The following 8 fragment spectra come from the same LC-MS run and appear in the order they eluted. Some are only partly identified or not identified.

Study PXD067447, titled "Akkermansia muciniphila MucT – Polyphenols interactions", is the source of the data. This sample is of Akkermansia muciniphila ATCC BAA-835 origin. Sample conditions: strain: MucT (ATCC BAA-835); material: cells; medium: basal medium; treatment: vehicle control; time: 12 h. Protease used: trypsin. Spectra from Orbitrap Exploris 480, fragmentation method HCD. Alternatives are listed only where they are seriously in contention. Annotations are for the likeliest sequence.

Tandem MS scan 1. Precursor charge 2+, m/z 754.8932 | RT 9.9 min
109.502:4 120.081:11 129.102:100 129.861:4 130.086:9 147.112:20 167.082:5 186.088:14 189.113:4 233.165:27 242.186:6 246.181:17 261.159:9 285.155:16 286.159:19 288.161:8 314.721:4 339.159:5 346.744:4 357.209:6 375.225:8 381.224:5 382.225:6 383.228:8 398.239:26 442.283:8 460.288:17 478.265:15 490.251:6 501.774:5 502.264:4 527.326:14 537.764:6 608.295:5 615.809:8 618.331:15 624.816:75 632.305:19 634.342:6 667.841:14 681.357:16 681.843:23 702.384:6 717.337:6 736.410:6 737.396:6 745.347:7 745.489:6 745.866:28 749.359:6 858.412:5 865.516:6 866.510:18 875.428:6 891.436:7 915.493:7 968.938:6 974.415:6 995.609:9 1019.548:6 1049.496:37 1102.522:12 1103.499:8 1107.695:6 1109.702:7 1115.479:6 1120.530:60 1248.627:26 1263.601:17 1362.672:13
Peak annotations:
147.112: y1 +K
246.181: y2 +V
375.225: y3 +E
490.251: y4 +D
1049.496: y8
1120.530: y9 +A
1248.627: y10 +K
624.816: y10++
681.357: y11++ +L
261.159: b2 +FL
460.288: b4 +KA
634.342: b5 +C[Propionamide]
891.436: b7 +QE
1019.548: b8 +K
1263.601: b10 +DE
632.305: b10++
1362.672: b11 +V
681.843: b11++
129.102: y1-H2O
130.086: y1-NH3
357.209: y3-H2O
858.412: y7-NH3
1102.522: y9-H2O
1103.499: y9-NH3
615.809: y10-H2O++
442.283: b4-H2O
233.165: a2
242.186: internal-LK
120.081: imm(F)
Candidates:
1. FLKAC[Propionamide]QEKDEVK [fairly confident, 90%]

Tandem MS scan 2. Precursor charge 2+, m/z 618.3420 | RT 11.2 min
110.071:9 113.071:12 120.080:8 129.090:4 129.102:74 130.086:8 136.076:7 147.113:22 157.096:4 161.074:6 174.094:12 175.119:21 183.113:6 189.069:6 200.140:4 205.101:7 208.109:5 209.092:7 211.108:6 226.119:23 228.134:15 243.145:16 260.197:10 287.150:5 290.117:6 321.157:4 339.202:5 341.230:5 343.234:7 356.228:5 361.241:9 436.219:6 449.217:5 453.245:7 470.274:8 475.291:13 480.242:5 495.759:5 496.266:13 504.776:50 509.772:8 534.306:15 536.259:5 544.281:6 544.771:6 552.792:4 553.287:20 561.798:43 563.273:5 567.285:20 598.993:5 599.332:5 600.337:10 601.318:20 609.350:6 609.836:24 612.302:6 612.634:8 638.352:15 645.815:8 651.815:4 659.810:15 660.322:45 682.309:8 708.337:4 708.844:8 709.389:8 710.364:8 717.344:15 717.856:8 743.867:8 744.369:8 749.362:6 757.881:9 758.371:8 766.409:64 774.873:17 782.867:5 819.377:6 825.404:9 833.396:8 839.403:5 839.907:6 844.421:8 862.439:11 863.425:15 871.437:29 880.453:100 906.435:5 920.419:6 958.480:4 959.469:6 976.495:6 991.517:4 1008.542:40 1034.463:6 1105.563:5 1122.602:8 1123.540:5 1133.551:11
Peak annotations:
147.113: y1 +K
260.197: y2 +L
361.241: y3 +T
475.291: y4 +N
638.352: y5 +Y
709.389: y6 +A
766.409: y7 +G
880.453: y8 +N
1008.542: y9 +K
504.776: y9++
1122.602: y10 +N
561.798: y10++
228.134: b2 +IN
356.228: b3 +K
470.274: b4 +N
976.495: b9
129.102: y1-H2O
130.086: y1-NH3
343.234: y3-H2O
862.439: y8-H2O
863.425: y8-NH3
991.517: y9-NH3
496.266: y9-NH3++
1105.563: y10-NH3
552.792: y10-H2O++
553.287: y10-NH3++
211.108: b2-NH3
339.202: b3-NH3
453.245: b4-NH3
744.369: b7-NH3
958.480: b9-H2O
959.469: b9-NH3
200.140: a2
609.836: parent-NH3++
243.145: internal-NK
136.076: imm(Y)
Candidates:
1. INKNGAYNTLK [confident, 99%]

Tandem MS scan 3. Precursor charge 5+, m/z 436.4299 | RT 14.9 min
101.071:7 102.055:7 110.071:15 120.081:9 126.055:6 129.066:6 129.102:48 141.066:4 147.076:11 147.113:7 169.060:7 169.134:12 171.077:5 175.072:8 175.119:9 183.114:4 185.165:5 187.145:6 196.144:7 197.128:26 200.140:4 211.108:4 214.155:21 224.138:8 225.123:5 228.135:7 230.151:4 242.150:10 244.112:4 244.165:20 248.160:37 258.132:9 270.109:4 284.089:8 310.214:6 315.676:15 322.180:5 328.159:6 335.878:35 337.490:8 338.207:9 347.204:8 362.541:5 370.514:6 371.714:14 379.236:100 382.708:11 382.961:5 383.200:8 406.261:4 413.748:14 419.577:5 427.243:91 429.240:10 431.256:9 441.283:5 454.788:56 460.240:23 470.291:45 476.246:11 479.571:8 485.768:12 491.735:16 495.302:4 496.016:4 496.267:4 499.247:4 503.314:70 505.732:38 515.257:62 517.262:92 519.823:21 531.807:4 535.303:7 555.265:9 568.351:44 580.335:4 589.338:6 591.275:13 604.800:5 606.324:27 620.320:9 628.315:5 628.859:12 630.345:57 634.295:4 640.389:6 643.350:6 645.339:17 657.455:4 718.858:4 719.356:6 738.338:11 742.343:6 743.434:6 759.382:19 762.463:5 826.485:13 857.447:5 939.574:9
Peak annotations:
175.119: y1 +R
515.257: y4 +PNE
258.132: y4++
643.350: y5 +K
322.180: y5++
371.714: y6++ +V
857.447: y7 +D
485.768: y8++ +I
535.303: y9++ +V
505.732: b10++
337.490: b10+++
555.265: b11++ +V
370.514: b11+++
604.800: b12++ +V
718.858: b14++ +ID
479.571: b14+++
759.382: b15-H2O++
101.071: a1
102.055: imm(E)
110.071: imm(H)
719.356: b14++ M+1
Candidates:
1. QS[Dehydrated]GGRGQYGHVVIDVKPNER [doubtful, 35%]

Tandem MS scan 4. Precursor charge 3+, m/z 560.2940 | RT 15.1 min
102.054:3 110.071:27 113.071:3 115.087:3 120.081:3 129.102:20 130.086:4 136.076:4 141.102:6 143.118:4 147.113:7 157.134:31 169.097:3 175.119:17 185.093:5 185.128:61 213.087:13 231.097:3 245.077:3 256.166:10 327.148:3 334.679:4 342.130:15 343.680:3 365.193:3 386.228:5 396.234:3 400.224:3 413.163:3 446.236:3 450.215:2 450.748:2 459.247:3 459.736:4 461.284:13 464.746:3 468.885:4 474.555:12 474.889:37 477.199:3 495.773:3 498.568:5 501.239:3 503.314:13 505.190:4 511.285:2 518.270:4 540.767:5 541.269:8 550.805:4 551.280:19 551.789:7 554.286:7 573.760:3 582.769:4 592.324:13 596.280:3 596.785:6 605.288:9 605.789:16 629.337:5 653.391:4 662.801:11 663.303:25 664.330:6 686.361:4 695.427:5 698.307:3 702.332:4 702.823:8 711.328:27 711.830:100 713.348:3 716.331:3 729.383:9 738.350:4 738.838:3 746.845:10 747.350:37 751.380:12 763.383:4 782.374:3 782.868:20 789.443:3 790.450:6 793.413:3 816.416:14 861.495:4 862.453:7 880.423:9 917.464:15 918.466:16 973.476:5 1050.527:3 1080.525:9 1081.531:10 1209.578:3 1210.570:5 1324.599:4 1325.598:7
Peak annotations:
175.119: y1 +R
450.215: y3 +C[Propionamide]T
751.380: y6 +SLT
880.423: y7 +E
1050.527: y9 +GL
446.236: y12+++ +TGK
501.239: b5
629.337: b6 +K
686.361: b7 +G
343.680: b7++
400.224: b8++ +L
464.746: b9++ +E
334.679: b7-H2O++
554.286: parent-H2O+++
102.054: imm(E)
Candidates:
1. RGETGKGLESLTC[Propionamide]TR [tentative, 40%]

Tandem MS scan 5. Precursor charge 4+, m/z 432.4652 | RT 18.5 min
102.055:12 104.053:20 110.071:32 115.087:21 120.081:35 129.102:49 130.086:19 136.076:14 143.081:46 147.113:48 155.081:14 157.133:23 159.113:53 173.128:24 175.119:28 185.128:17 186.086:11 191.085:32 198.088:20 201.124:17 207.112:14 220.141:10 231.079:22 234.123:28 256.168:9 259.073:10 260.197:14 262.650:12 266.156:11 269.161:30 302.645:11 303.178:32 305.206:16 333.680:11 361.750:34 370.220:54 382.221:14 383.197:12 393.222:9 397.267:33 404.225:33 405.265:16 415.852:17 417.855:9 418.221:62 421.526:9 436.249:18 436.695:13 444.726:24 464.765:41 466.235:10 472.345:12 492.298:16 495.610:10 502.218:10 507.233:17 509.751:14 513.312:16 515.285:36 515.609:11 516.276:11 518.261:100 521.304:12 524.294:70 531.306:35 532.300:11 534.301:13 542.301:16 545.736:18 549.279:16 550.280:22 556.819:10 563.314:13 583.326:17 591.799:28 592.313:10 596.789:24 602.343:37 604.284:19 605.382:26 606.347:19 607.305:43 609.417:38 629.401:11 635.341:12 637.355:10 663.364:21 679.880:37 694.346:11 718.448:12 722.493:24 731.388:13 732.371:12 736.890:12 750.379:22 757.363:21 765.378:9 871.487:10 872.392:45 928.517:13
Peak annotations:
147.113: y1 +K
260.197: y2 +L
583.326: y5 +ADH
757.363: y6 +C[Propionamide]
872.392: y7 +D
436.695: y7++
502.218: y8++ +M
545.736: y9++ +S
370.220: b3 +VRN
524.294: b5 +PG
262.650: b5++
129.102: y1-H2O
130.086: y1-NH3
120.081: b2-NH3++
104.053: imm(M)
110.071: imm(H)
Candidates:
1. VRNPGLSMDC[Propionamide]ADHLK [leaning, 70%]

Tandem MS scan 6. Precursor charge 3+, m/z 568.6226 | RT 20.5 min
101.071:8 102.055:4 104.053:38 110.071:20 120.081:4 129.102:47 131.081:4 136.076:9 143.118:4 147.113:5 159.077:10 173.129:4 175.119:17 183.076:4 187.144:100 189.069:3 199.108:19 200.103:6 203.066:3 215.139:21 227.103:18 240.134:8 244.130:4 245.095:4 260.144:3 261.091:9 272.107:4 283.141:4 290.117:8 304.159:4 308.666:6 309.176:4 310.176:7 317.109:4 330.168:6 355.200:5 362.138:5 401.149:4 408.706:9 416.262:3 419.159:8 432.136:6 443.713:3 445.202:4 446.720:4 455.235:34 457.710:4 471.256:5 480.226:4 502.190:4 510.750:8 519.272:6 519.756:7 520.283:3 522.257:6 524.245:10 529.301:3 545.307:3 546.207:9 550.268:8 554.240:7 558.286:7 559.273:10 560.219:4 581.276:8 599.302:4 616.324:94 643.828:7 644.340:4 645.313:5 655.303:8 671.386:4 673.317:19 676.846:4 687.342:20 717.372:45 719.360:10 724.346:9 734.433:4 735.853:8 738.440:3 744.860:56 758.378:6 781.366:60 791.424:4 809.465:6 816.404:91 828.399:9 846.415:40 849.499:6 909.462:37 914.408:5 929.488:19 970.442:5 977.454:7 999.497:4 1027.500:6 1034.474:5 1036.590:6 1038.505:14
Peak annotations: no assignments
Candidates: no peptide assigned

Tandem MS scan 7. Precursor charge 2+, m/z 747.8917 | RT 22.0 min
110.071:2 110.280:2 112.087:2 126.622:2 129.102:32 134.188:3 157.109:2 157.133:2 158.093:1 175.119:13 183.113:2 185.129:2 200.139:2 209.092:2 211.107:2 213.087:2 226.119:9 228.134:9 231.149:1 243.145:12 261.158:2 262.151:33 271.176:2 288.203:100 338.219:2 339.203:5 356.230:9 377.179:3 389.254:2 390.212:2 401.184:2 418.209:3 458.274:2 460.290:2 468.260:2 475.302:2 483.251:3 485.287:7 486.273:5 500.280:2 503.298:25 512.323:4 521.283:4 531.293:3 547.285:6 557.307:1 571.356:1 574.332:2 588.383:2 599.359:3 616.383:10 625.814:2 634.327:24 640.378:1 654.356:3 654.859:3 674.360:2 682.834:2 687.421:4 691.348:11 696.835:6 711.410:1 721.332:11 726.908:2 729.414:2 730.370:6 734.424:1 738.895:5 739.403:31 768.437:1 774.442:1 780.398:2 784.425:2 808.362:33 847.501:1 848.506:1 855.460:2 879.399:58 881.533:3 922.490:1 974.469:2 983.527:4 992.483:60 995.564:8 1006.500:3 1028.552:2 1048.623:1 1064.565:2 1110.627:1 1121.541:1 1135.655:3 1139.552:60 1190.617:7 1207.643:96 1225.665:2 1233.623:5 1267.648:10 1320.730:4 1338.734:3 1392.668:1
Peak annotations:
175.119: y1 +R
262.151: y2 +S
377.179: y3 +D
547.285: y5 +GI
721.332: y6 +C[Propionamide]
808.362: y7 +S
879.399: y8 +A
992.483: y9 +L
1139.552: y10 +F
1267.648: y11 +K
634.327: y11++
691.348: y12++ +N
228.134: b2 +IN
356.230: b3 +K
503.298: b4 +F
616.383: b5 +L
687.421: b6 +A
1233.623: b11
157.109: y1-H2O
158.093: y1-NH3
974.469: y9-H2O
1121.541: y10-H2O
625.814: y11-NH3++
682.834: y12-NH3++
211.107: b2-NH3
338.219: b3-H2O
339.203: b3-NH3
485.287: b4-H2O
486.273: b4-NH3
599.359: b5-NH3
200.139: a2
475.302: a4
588.383: a5
157.133: internal-LA-CO
185.129: internal-LA
243.145: internal-NK
261.158: internal-FL
389.254: internal-KFL
390.212: internal-NKF
460.290: internal-KFLA
112.087: imm(R-NH3)
Candidates:
1. INKFLASC[Propionamide]GIDSR [fairly confident, 90%]

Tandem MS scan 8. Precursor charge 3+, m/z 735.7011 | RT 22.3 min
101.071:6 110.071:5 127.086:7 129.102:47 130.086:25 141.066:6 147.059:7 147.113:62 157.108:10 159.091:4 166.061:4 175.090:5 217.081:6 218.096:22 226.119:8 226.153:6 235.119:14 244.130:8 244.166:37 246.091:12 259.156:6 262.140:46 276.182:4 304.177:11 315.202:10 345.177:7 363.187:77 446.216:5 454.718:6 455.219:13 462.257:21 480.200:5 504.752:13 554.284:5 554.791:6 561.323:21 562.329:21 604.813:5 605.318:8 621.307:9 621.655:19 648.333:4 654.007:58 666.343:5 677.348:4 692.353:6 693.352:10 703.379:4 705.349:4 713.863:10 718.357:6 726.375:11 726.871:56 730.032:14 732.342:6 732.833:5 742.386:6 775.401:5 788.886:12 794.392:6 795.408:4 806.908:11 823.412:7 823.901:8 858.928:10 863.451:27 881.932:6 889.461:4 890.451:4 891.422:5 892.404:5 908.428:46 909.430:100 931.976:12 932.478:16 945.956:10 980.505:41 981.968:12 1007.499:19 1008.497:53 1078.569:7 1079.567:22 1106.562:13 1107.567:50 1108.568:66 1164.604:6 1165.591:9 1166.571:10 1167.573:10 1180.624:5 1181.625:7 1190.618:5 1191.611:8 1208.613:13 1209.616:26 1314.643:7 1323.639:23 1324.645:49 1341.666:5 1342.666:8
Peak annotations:
147.113: y1 +K
244.166: y2 +P
315.202: y3 +A
742.386: y13++
806.908: y14++ +E
863.451: y15++ +L
931.976: y16++ +H
621.655: y16+++
980.505: y17++ +P
654.007: y17+++
246.091: b2 +C[Propionamide]A
480.200: b4 +PH
732.342: b13++
788.886: b14++ +I
881.932: b15++ +W
945.956: b16++ +Q
129.102: y1-H2O
130.086: y1-NH3
1007.499: y18-NH3++
147.059: a1
218.096: a2
730.032: parent-NH3+++
101.071: imm(Q)
110.071: imm(H)
159.091: imm(W)
932.478: y16++ M+1
Candidates:
1. C[Propionamide]APHLEDRPGTSQIWQAPK [leaning, 70%]